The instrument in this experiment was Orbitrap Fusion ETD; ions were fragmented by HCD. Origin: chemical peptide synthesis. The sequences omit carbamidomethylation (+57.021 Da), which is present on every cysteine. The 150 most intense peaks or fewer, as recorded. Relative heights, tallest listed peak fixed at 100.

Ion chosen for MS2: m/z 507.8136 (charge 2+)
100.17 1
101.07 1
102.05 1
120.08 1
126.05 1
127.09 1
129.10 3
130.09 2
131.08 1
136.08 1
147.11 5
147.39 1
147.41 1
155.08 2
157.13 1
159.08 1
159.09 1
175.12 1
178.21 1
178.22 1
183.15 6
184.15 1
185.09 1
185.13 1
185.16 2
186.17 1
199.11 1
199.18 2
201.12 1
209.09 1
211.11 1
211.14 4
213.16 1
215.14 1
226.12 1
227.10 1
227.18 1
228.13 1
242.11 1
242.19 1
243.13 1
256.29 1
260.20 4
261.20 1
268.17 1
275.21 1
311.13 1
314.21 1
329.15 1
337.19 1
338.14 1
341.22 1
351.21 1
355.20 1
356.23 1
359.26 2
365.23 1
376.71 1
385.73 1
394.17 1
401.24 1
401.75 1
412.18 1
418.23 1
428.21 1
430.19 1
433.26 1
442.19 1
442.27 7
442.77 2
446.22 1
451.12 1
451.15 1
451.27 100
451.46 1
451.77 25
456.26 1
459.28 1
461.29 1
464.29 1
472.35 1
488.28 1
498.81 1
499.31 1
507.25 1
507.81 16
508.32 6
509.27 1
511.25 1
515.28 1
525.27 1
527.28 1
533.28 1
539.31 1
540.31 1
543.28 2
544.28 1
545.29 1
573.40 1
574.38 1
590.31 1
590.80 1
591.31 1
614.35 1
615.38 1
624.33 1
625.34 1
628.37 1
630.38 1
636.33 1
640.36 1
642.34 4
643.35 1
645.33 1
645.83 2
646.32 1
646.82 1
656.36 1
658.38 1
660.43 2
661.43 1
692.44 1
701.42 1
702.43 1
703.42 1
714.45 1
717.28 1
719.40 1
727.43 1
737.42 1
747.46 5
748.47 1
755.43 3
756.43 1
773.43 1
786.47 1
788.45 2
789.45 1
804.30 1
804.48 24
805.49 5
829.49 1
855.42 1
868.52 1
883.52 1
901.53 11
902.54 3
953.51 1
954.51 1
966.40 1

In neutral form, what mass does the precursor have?
The expression (m/z − 1.00728) × 2 evaluates to 1013.613 Da.

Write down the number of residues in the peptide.
10 amino acid residues.

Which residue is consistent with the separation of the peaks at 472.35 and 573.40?
Observed 101.05, residue mass 101.05, matched to threonine (T).

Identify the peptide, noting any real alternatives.
#1 LPGSSTLVLK, 0.99

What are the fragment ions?
m/z 127.09: internal-PG-CO
m/z 129.10: y1-H2O
m/z 130.09: y1-NH3
m/z 147.11: y1
m/z 155.08: internal-PG
m/z 183.15: a2
m/z 184.15: a2 isotope
m/z 185.16: internal-LV-CO
m/z 186.17: internal-LV-CO isotope
m/z 211.14: b2
m/z 213.16: internal-LV
m/z 215.14: internal-TL
m/z 242.11: internal-PGS
m/z 242.19: y2-H2O
m/z 260.20: y2
m/z 261.20: y2 isotope
m/z 268.17: b3
m/z 314.21: internal-TLV
m/z 329.15: internal-PGSS
m/z 337.19: b4-H2O
m/z 355.20: b4
m/z 359.26: y3
m/z 365.23: y7-H2O++
m/z 401.24: internal-STLV
m/z 430.19: internal-PGSST
m/z 442.27: y9-H2O++
m/z 442.77: y9-H2O++ isotope
m/z 451.27: y9++
m/z 451.77: y9++ isotope
m/z 472.35: y4
m/z 498.81: prec-H2O++
m/z 499.31: prec-H2O++ isotope
m/z 507.81: prec++
m/z 508.32: prec++ isotope
m/z 515.28: a6
m/z 525.27: b6-H2O
m/z 543.28: b6
m/z 544.28: b6 isotope
m/z 573.40: y5
m/z 628.37: a7
m/z 656.36: b7
m/z 660.43: y6
m/z 661.43: y6 isotope
m/z 727.43: a8
m/z 737.42: b8-H2O
m/z 747.46: y7
m/z 748.47: y7 isotope
m/z 755.43: b8
m/z 756.43: b8 isotope
m/z 786.47: y8-H2O
m/z 804.48: y8
m/z 805.49: y8 isotope
m/z 868.52: b9
m/z 883.52: y9-H2O
m/z 901.53: y9
m/z 902.54: y9 isotope

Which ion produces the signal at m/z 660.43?
At m/z 660.43: y6, corresponding to the last 6 residues (STLVLK), charge 1+.

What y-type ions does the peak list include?
y1, y2, y3, y4, y5, y6, y7, y8 and y9.